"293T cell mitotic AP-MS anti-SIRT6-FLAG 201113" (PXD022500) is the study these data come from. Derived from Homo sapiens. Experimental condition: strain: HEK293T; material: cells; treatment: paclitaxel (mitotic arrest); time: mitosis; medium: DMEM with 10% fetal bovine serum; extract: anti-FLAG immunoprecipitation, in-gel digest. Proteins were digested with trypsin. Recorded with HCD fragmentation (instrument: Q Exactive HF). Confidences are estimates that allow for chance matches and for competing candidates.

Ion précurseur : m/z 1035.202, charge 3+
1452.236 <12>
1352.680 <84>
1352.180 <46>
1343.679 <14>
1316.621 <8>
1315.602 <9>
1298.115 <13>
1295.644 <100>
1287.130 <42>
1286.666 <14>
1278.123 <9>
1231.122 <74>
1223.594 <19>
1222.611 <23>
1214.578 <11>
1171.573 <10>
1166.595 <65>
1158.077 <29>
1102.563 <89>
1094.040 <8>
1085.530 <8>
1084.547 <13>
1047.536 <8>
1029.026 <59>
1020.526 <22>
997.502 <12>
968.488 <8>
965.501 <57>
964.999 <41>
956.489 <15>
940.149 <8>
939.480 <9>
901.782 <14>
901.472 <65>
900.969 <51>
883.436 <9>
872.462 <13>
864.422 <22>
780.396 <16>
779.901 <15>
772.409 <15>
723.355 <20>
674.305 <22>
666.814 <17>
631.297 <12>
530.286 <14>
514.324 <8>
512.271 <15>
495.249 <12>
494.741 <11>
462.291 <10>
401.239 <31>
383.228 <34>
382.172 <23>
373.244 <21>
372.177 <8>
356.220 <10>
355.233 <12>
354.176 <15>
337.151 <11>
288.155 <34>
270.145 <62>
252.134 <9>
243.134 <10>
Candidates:
  ISSLLEEQFQQGK(+57.02)LLAC(+57.02)IASRPGQC(+57.02)GR | very likely
Molecular formula: C131H219N41O42S2; Calculated mass: 3102.5703 Da; Matched intensity: 81%; Bond coverage: 18 of 26; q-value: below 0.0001; Protein match: Small ribosomal subunit protein eS8 (RPS8, P62241); Organism: Homo sapiens
Peak identities:
1452.236 <12> y25^2+
1352.680 <84> y23^2+ isotope
1352.180 <46> y23^2+
1343.679 <14> ?
1316.621 <8> ?
1315.602 <9> y12-NH3
1298.115 <13> ?
1295.644 <100> y22^2+
1287.130 <42> y22-NH3^2+
1286.666 <14> ?
1278.123 <9> ?
1231.122 <74> y21^2+
1223.594 <19> ?
1222.611 <23> y21-NH3^2+
1214.578 <11> ?
1171.573 <10> ?
1166.595 <65> y20^2+
1158.077 <29> y20-NH3^2+
1102.563 <89> y19^2+
1094.040 <8> y19-NH3^2+
1085.530 <8> ?
1084.547 <13> ?
1047.536 <8> b9
1029.026 <59> y18^2+
1020.526 <22> ?
997.502 <12> y26^3+
968.488 <8> y25^3+
965.501 <57> y17^2+ isotope
964.999 <41> y17^2+
956.489 <15> y17-NH3^2+
940.149 <8> ?
939.480 <9> y24^3+
901.782 <14> ?
901.472 <65> y16^2+ isotope
900.969 <51> y16^2+
883.436 <9> b8-NH3
872.462 <13> y15^2+
864.422 <22> ?
780.396 <16> y14^2+ isotope
779.901 <15> y14^2+
772.409 <15> b7
723.355 <20> y13^2+
674.305 <22> y6
666.814 <17> y12^2+
631.297 <12> y11^2+
530.286 <14> ?
514.324 <8> b5
512.271 <15> ?
495.249 <12> ?
494.741 <11> y9^2+
462.291 <10> ?
401.239 <31> b4
383.228 <34> b4-H2O
382.172 <23> ?
373.244 <21> a4
372.177 <8> int(LEE)
356.220 <10> int(LLE)
355.233 <12> ?
354.176 <15> ?
337.151 <11> ?
288.155 <34> b3
270.145 <62> b3-H2O
252.134 <9> ?
243.134 <10> int(LE)